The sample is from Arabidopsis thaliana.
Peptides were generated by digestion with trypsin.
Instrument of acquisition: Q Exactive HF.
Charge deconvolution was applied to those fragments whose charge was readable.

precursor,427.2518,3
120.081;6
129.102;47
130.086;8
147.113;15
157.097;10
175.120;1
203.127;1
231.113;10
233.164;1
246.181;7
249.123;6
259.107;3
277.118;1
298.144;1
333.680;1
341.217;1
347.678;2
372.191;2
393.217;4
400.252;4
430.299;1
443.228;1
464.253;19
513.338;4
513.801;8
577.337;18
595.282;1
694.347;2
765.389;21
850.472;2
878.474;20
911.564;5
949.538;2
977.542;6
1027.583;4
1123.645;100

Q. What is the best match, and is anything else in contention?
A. GVPDRPEVALVK
Confidence: 98%

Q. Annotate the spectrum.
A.
m/z 129.102: a2
m/z 130.086: y1-NH3
m/z 147.113: y1
m/z 157.097: b2
m/z 246.181: y2
m/z 430.299: y4
m/z 513.801: y9^2+
m/z 595.282: internal PDRPE
m/z 694.347: internal PDRPEV
m/z 911.564: y8
m/z 1123.645: y10

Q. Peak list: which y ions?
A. y1, y2, y4, y8, y9 and y10.

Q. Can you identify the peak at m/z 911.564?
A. For m/z 911.564, the assignment is y8: the last 8 residues (RPEVALVK), charge 1+.

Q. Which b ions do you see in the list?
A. b2.